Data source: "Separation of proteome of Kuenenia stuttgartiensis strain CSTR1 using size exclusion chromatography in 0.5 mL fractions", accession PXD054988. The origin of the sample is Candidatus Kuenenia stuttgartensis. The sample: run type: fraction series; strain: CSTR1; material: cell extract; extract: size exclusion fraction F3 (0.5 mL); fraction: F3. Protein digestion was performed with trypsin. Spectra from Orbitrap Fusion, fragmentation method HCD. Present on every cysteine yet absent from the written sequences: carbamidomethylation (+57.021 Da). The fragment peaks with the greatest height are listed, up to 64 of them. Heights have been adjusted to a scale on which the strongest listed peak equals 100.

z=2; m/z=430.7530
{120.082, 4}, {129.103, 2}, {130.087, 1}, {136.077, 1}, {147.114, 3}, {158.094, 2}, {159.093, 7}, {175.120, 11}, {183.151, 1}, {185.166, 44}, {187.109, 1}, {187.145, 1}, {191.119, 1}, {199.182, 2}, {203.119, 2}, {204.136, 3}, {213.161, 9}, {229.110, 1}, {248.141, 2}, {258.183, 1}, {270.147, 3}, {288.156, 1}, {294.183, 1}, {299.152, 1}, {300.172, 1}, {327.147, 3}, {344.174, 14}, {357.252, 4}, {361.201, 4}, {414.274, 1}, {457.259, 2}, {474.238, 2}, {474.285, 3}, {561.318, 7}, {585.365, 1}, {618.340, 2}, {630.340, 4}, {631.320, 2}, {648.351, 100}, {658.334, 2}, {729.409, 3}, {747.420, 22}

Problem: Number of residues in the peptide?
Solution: Its length is 7 residues.

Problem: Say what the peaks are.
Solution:
175.120	y1 +R
361.201	y2 +W
474.285	y3 +I
561.318	y4 +S
648.351	y5 +S
747.420	y6 +V
213.161	b2 +IV
158.094	y1-NH3
344.174	y2-NH3
457.259	y3-NH3
630.340	y5-H2O
631.320	y5-NH3
729.409	y6-H2O
185.166	a2
187.109	VS internal
270.147	SSI-H2O internal
288.156	SSI internal
300.172	IW internal
474.238	SSIW internal
159.093	immonium W

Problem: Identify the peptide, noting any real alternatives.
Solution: IVSSIWR [99%]

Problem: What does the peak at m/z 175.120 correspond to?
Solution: The identity of the m/z 175.120 peak is y1: the last residue (R), charge 1+.

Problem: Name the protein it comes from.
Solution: Uncharacterized protein (KSMBR1_3706, A0A2C9CJT6, Kuenenia stuttgartiensis), residues 101 to 107; number of other genes with the same peptide: 1.

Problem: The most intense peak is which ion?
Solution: Peak at m/z 648.351, assigned y5: the last 5 residues (SSIWR), charge 1+.